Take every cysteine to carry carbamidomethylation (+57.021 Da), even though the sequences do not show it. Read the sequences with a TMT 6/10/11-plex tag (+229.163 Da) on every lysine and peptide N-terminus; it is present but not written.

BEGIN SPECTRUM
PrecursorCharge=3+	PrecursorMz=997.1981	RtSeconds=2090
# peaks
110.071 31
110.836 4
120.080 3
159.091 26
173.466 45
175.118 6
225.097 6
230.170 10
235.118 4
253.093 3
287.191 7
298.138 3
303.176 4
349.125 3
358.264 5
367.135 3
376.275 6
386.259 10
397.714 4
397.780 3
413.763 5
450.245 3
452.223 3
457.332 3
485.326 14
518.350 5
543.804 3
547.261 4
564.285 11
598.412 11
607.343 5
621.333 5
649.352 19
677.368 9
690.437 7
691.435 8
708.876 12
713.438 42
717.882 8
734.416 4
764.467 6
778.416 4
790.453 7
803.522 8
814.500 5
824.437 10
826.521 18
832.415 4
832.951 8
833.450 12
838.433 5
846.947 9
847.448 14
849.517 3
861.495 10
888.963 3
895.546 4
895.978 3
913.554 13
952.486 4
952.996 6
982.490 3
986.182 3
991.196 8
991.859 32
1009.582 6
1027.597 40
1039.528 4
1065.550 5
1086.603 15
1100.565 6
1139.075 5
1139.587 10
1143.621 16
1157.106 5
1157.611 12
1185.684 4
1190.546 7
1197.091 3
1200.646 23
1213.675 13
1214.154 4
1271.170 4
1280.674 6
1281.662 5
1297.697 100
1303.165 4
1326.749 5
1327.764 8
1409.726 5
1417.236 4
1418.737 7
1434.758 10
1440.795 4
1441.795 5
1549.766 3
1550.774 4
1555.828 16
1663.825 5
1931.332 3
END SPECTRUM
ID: GVVLDLSNWLNDHPGGPQALINFAGR - 99%
PTMs: only the fixed ones; Calculated mass: 2988.5773 Da; Mass error: -1.6 ppm; Matched intensity: 69%; Cleavages seen: 23 of 25; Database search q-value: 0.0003; Source protein: fumarate reductase (NADH) (CTHT_0054940, G0SBV6); Position in protein: 563-588; Observed mass: 2988.572 Da; Order taken from the database: P17-Q18, A24-G25
Annotation: 110.071 = H immonium, 120.080 = F immonium, 159.091 = W immonium, 175.118 = y1+, 225.097 = DH-CO internal, 230.170 = whole tag, 235.118 = HP internal, 253.093 = DH internal, 287.191 = b1+, 303.176 = y3+, 358.264 = a2+, 367.135 = NDH internal, 386.259 = b2+, 450.245 = y4+, 457.332 = a3+, 485.326 = b3+, 543.804 = y10++, 547.261 = y5-NH3+, 564.285 = y5+, 598.412 = b4+, 649.352 = y13++, 677.368 = y6+, 713.438 = b5+, 717.882 = y14++, 790.453 = y7+, 826.521 = b6+, 832.415 = y16++, 838.433 = b13-NH3++, 846.947 = b13++, 847.448 = b13++ 13C, 861.495 = y8+, 888.963 = y17++, 895.546 = b7-H2O+, 913.554 = b7+, 952.486 = b16++, 952.996 = b16++ 13C, 991.196 = p-H2O+++, 1009.582 = b8-H2O+, 1027.597 = b8+, 1086.603 = y10+, 1100.565 = b19++, 1139.075 = y21++, 1143.621 = y11+, 1157.106 = b20++, 1157.611 = b20++ 13C, 1185.684 = a9+, 1200.646 = y12+, 1213.675 = b9+, 1280.674 = y13-NH3+, 1297.697 = y13+, 1326.749 = b10+, 1434.758 = y14+, 1440.795 = b11+, 1441.795 = b11+ 13C, 1549.766 = y15+, 1550.774 = y15+ 13C, 1555.828 = b12+, 1663.825 = y16+

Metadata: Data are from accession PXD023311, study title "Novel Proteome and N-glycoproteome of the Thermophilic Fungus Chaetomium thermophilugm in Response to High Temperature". The specimen is from Thermochaetoides thermophila. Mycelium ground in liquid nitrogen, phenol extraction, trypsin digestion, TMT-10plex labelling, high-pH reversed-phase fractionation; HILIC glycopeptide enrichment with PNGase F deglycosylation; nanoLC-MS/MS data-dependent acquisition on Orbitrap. Conditions of this sample: strain: CGMCC 3.17990; material: mycelium; medium: CCM medium; time: 3 days growth; temperature: 30, 50 and 55 °C mixed in one TMT set; fraction: 6. The protease used was trypsin. How were the spectra acquired? On Q Exactive Plus, using HCD.